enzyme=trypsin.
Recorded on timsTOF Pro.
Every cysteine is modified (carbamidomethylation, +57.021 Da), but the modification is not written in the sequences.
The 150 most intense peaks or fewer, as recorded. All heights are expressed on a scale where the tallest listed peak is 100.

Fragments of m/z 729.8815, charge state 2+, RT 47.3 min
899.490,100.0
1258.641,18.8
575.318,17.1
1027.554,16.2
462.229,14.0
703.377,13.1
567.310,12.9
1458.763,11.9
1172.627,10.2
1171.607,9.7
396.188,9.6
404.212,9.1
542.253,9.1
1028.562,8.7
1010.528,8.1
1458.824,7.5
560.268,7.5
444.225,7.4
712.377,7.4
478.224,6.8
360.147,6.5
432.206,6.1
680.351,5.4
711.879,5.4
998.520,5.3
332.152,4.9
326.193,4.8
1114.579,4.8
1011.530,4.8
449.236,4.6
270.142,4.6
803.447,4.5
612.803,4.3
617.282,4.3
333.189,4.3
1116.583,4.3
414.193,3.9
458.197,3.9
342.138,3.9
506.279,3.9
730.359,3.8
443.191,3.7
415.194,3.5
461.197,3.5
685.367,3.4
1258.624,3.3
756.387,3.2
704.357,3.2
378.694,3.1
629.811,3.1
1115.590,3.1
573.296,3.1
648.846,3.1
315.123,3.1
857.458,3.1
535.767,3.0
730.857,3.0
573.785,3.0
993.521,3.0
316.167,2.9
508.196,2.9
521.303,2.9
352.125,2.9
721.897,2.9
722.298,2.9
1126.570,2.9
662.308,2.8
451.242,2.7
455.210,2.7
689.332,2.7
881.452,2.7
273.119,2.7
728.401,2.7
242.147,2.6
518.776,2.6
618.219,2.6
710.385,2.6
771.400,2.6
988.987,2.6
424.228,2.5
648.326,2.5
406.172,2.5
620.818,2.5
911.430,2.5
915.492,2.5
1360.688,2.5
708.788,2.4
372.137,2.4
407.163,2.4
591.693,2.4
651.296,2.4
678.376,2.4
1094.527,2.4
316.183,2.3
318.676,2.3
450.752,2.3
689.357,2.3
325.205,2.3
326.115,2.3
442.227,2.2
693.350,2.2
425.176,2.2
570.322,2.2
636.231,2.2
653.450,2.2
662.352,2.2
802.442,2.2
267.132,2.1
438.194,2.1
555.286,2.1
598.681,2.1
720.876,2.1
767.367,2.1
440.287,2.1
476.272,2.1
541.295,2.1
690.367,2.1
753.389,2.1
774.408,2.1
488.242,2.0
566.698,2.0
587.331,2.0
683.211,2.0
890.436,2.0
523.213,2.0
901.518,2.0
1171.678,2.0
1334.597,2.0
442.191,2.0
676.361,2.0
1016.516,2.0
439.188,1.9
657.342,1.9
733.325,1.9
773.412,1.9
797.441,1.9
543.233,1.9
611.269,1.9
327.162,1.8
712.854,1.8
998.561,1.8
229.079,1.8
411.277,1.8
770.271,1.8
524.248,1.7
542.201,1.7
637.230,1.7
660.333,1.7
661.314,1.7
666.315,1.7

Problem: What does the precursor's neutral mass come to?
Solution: Neutral mass: 1457.748 Da; formula: (m/z − 1.00728) × 2.

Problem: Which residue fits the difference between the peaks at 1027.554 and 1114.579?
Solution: The step is 87.025; serine (S) has residue mass 87.032 and matches it.

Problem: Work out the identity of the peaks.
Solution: 333.19 [y2], 462.23 [y3], 575.32 [y4], 703.38 [y5], 802.44 [y6], 899.49 [y7], 1027.55 [y8], 1114.58 [y9], 1171.61 [y10], 1258.64 [y11], 680.35 [y12(2+)], 432.21 [b5], 560.27 [b6], 756.39 [b8], 1126.57 [b11], 316.17 [y2-NH3], 444.23 [y3-H2O], 685.37 [y5-H2O], 1010.53 [y8-NH3], 620.82 [y11-H2O(2+)], 270.14 [b3-H2O], 327.16 [b4-H2O], 414.19 [b5-H2O], 542.25 [b6-H2O], 543.23 [b6-NH3], 404.21 [a5], 720.88 [parent-H2O(2+)], 1458.76 [parent], 242.15 [int. QL], 273.12 [int. GSQ], 567.31 [int. PVQLE], 753.39 [int. PVQLEW], 1011.53 [y8-NH3 M+1], 1028.56 [y8 M+1], 1115.59 [y9 M+1]

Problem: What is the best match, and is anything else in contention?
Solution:
1) VTSGSQPVQLEWK, probability 99%

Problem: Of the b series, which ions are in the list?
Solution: b5, b6, b8 and b11.

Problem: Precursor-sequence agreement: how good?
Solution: m/z (calc) = 729.8830; error = -2.1 ppm.